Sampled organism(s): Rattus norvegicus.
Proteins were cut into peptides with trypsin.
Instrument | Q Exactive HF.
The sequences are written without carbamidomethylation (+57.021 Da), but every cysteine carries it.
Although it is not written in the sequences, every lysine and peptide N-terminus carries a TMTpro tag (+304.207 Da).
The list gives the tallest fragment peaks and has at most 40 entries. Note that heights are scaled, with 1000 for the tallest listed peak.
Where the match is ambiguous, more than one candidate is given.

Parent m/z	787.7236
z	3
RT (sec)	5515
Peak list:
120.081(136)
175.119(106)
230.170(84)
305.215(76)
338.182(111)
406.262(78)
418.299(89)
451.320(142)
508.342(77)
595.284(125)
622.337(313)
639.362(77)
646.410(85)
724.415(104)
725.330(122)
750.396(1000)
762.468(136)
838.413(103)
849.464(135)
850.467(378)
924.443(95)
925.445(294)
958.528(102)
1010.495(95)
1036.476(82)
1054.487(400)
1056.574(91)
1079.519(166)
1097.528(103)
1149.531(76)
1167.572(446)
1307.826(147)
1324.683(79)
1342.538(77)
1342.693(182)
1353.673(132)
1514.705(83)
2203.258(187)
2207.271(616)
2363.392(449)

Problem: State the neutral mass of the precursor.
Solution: 2360.149 Da, the result of (m/z minus 1.00728) times 3.

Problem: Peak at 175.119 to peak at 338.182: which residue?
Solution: That is a gap of 163.063, so it matches tyrosine (Y) (residue mass 163.063).

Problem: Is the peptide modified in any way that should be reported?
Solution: No, nothing to report.

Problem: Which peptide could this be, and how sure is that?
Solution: TSEQVCSVLESLEQEYR [99%]

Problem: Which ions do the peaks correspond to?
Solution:
- 175.119: y1
- 305.215: whole tag
- 338.182: y2
- 406.262: b1
- 595.284: y4
- 622.337: b3
- 750.396: b4
- 849.464: b5
- 924.443: y7

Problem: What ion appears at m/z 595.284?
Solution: The m/z 595.284 peak is y4, meaning the last 4 residues (QEYR), charge 1+.

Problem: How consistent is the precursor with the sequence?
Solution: Error in ppm: 0.0 (calculated m/z 787.7236).